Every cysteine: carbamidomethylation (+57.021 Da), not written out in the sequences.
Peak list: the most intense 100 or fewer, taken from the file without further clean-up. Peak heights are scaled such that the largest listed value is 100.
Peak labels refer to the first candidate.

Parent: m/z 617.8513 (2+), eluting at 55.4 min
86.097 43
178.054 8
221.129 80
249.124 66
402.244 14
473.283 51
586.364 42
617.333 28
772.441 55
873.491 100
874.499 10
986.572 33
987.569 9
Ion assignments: 873.491: y8 | 221.129: a2 | 249.124: b2 | 772.441: y7 | 473.283: y5 | 86.097: immonium L/I | 586.364: y6 | 986.572: y9 | 402.244: y4 | 874.499: y8 iso1 | 987.569: y9 iso1
Peptide candidates:
1) TFITWIAGIGR 99%
Mods: none
Molecular formula: C59H91N15O14
Theoretical neutral mass: 1233.6870 Da
Error: +0.9 ppm
Matched intensity: 93%
From protein: DedA-like membrane protein (RAM_46790, A0A9R0P7J4)
Protein positions: 140-150
Order not fixed by the main ion series: T1-F2, G8-R11

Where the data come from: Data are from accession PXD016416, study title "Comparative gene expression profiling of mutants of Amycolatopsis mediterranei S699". This one is from Amycolatopsis mediterranei S699. Proteins were subjected to digestion with trypsin. The instrument in this experiment was Q Exactive.